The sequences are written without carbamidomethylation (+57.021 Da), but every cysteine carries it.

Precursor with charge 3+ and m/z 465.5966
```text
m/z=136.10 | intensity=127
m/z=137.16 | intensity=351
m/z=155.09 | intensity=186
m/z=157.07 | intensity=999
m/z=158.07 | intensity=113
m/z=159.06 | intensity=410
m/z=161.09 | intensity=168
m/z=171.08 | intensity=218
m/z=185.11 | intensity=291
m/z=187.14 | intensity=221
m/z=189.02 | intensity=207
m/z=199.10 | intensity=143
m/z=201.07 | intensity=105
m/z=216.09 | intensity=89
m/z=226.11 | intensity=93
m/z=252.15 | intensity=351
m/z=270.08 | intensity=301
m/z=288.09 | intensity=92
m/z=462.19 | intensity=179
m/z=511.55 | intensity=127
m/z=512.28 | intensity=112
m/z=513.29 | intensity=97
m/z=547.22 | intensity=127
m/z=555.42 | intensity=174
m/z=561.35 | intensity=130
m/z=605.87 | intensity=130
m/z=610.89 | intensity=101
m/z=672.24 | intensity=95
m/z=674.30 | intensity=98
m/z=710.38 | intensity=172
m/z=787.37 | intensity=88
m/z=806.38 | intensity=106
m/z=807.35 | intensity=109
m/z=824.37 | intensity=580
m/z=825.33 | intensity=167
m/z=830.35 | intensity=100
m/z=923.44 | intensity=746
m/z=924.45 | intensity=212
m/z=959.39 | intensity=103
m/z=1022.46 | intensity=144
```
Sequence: ALTSVVNYR[+10.0083]EPK[+8.0142] [99%]
Mods: a heavy SILAC label on R9 and a heavy SILAC label on K12
Chemical formula: C49[13C]12H101N11[15N]6O19
Monoisotopic mass: 1393.7684 Da
Intensity explained: 64%
Bond coverage: 9 of 11
Species: Homo sapiens
Residues the ladder does not order: A1-L2, R9-E10
Marked peaks: 155.09 (y1) | 252.15 (y2) | 547.22 (y4) | 710.38 (y5) | 824.37 (y6) | 923.44 (y7) | 462.19 (y7^2+) | 1022.46 (y8) | 512.28 (y8^2+) | 555.42 (y9^2+) | 605.87 (y10^2+) | 185.11 (b2) | 137.16 (y1-H2O) | 806.38 (y6-H2O) | 807.35 (y6-NH3) | 830.35 (b8-H2O) | 157.07 (a2) | 136.10 (imm. Y) | 825.33 (y6 isotope) | 924.45 (y7 isotope)

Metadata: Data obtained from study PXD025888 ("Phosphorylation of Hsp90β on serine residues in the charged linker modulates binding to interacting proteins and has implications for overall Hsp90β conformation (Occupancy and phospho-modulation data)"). Derived from Homo sapiens. What were the spectra measured on? Orbitrap Fusion. The fragment scans are low resolution (about ±0.5 m/z).